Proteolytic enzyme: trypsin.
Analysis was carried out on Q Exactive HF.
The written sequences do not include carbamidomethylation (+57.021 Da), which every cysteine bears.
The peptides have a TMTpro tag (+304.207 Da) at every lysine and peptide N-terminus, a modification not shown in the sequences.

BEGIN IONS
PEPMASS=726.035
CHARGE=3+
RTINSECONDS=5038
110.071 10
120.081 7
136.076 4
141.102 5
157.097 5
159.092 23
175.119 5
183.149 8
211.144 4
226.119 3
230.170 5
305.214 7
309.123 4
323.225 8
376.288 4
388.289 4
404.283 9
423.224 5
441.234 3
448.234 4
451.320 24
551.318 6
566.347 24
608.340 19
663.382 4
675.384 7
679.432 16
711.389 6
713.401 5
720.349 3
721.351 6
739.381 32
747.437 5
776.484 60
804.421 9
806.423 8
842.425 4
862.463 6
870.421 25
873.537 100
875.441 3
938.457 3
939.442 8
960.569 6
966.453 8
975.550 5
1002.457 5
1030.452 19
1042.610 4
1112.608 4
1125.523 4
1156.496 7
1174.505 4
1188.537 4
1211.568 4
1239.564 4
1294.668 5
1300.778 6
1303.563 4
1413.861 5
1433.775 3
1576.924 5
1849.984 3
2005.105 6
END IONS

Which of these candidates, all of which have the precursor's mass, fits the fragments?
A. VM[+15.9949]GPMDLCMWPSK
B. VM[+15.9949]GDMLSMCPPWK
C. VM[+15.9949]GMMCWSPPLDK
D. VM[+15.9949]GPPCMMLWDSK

Answer: C, VM[+15.9949]GMMCWSPPLDK. For the b and y ions, the match counts are 4 for A, 4 for B, 13 for C and 4 for D.

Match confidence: 99%
Ion assignments: immonium W (159.092); PL-CO internal (183.149); PL internal (211.144); cleaved tag (305.214); a1 (376.288); b1 (404.283); PPLD internal (423.224); y1 (451.320); b2 (551.318); y2 (566.347); b3 (608.340); b4-CH4SO (675.384); y3 (679.432); a4 (711.389); b4 (739.381); y4 (776.484); b5-CH4SO (806.423); a5 (842.425); b5 (870.421); y5 (873.537); y6 (960.569); b6-CH4SO (966.453); a6 (1002.457); b6 (1030.452); b8-CH4SO (1239.564); b8 (1303.563)